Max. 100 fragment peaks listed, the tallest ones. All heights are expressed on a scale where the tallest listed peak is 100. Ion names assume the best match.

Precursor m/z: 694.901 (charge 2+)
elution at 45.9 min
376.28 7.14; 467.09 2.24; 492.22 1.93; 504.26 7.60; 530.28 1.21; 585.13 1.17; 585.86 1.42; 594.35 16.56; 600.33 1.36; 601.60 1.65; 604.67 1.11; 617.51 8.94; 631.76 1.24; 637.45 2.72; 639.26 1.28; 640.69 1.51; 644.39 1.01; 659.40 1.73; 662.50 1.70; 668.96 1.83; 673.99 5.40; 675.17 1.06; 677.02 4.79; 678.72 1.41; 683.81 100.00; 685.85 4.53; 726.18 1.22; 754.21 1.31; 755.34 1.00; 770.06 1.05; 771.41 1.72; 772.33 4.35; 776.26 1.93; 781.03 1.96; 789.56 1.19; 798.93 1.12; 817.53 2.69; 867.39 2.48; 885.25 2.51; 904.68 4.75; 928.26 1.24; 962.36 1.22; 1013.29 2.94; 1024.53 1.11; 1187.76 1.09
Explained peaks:
- 376.28: y1
- 467.09: b5-H2O
- 504.26: y2
- 594.35: y9++
- 617.51: y3
- 685.85: p-H2O++
- 772.33: b8
- 817.53: y5
- 867.39: b9-H2O
- 885.25: b9
- 904.68: y6
- 1013.29: b10
Peptide call: SNPSVSSLLQK[TMT6plex]
Match confidence: 0.99
Mods: a TMT 6/10/11-plex tag on K11
Chemical formula: C57[13C]4H106N15[15N]O20
Calculated mass: 1387.7874 Da
Explained intensity: 30%
Source protein: Gem (Nuclear organelle) associated protein 4 (Gemin4, Q6P6L6)
Protein positions: 1018-1028
Neutral mass: 1387.787 Da
Stretches of unproven order: S1-N2, P3-V5, S7-L8

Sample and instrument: Organisms in this study: Homo sapiens and Mus musculus. Sample conditions: material: sorted blood reticulocytes; method: TMT multiplexed, SPS-MS3 with FAIMS; fraction: BPRP fraction 06. Digested with trypsin. Dissociation method: CID. Fragment tolerance: 0.5 m/z.